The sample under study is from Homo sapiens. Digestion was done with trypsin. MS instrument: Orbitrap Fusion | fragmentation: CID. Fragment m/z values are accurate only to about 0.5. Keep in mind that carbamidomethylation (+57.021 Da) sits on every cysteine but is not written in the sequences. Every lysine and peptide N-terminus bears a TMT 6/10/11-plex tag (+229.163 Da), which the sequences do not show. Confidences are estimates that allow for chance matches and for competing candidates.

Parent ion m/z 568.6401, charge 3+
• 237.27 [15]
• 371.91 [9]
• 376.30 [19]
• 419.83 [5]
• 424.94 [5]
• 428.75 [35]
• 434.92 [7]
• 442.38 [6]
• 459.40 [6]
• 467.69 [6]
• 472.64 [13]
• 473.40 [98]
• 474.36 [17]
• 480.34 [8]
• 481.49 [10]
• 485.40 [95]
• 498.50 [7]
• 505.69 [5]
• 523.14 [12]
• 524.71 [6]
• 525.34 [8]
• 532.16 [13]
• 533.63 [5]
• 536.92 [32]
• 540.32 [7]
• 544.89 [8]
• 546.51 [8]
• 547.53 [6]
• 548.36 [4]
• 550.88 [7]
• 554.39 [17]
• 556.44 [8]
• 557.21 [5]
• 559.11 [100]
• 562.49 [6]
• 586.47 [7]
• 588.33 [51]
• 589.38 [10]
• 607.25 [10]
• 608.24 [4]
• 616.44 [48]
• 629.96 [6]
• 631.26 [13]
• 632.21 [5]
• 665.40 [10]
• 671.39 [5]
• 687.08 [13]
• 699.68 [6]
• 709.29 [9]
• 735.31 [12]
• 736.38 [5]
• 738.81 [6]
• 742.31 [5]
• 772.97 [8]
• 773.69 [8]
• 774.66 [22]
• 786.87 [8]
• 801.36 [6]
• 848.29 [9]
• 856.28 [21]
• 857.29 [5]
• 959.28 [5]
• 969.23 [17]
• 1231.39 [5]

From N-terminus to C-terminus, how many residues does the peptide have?
11 residues long.

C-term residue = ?
K, lysine.

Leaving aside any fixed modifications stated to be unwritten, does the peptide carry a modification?
Yes, the peptide has oxidation on M6.

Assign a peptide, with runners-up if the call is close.
SAASYM[Oxidation]LFDPK
Conf.: confident

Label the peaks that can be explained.
237.27: y2++ | 376.30: y1 | 424.94: y5++ | 428.75: b6++ | 473.40: y2 | 474.36: y2 iso1 | 485.40: b7++ | 498.50: y6++ | 559.11: b8++ | 588.33: y3 | 589.38: y3 iso1 | 607.25: b9-H2O++ | 616.44: b9++ | 709.29: b5 | 735.31: y4 | 736.38: y4 iso1 | 848.29: y5 | 856.28: b6 | 857.29: b6 iso1 | 969.23: b7 | 1231.39: b9

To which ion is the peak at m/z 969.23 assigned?
m/z 969.23 corresponds to b7, i.e. the first 7 residues (SAASYML), charge 1+.

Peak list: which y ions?
y1, y2, y3, y4, y5 and y6.

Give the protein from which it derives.
Endoplasmic reticulum protein SC65 (P3H4, Q92791), residues 315 to 325.